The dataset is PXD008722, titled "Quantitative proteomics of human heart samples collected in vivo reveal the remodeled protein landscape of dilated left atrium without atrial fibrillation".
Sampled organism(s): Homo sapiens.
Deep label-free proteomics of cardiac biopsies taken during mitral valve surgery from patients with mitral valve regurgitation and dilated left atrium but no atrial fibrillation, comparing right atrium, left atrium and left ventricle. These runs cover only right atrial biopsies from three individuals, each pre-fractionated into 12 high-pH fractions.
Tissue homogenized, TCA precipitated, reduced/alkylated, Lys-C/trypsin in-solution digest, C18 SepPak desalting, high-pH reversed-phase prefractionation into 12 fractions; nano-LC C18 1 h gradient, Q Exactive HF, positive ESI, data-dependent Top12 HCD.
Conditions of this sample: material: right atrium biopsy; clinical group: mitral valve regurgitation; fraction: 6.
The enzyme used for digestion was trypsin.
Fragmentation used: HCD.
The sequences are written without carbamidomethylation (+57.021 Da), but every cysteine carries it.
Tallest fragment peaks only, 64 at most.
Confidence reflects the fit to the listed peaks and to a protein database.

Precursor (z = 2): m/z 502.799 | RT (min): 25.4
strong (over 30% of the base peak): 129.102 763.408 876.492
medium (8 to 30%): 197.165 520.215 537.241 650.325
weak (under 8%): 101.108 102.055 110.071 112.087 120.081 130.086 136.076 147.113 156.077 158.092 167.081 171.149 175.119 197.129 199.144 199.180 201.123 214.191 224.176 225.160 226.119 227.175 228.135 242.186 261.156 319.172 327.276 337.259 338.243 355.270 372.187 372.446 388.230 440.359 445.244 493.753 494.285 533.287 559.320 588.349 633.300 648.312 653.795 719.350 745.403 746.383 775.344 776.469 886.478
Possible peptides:
* KILIW(diox)SGR (confidence 90%)
Modified residues: dioxidation on W5; Chemical formula: C46H77N13O12; Calculated mass: 1003.5815 Da; Share of listed intensity explained: 64%; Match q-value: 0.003; Protein match: Protein FAM162A (FAM162A, Q96A26); Residues: 69-76; Observed mass: 1003.583 Da; Order not fixed by the main ion series: S6-G7
Assigned peaks:
ion	m/z
y1	175.119
y3	319.172
y4	537.241
y5	650.325
y6	763.408
y7	876.492
b2	242.186
b3	355.270
y1-17	158.092
y4-17	520.215
y5-17	633.300
y6-18	745.403
y6-17	746.383
b2-18	224.176
b2-17	225.160
b3-18	337.259
b3-17	338.243
a1	101.108
a2	214.191
a3	327.276
p-17^2+	494.285
int(IL-28)	199.180
int(IL)	227.175
int(LIW(diox))	445.244
Imm-R-17	112.087